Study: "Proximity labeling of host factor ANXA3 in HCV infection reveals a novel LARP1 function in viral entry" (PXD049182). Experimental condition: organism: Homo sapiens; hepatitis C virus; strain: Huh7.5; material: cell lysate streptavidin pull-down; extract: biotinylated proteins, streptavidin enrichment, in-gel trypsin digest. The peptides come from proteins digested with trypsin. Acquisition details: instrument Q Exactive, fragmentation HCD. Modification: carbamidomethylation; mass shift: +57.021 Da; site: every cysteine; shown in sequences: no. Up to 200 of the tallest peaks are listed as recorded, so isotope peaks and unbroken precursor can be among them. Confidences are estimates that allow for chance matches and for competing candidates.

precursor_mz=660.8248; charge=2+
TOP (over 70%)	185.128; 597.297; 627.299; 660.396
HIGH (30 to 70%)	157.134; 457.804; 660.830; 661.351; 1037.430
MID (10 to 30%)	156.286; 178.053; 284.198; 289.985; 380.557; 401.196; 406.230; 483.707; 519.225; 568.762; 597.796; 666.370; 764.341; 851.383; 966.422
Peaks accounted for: 401.196 y3+ +SER[Label:13C(6)15N(4)], 627.299 y5+ +PE, 764.341 y6+ +H, 851.383 y7+ +S, 966.422 y8+ +D, 483.707 y8++, 1037.430 y9+ +A, 519.225 y9++, 185.128 b2+ +AL, 284.198 b3+ +V, 568.762 b11++, 157.134 a2+
Suggested sequence: ALVADSHPESER[Label:13C(6)15N(4)] 99%
Modified residues: a heavy SILAC label on R12
Formula: C48[13C]6H87N13[15N]4O21
Theoretical neutral mass: 1319.6345 Da
Precursor error: +0.4 ppm
Intensity explained: 47%
Cleavages seen: 8 of 11
From protein: Spectrin beta chain, non-erythrocytic 1 (SPTBN1, Q01082)
Measured neutral mass: 1319.635 Da
Order not shown by the fragments: A1-L2, P8-E9, S10-E11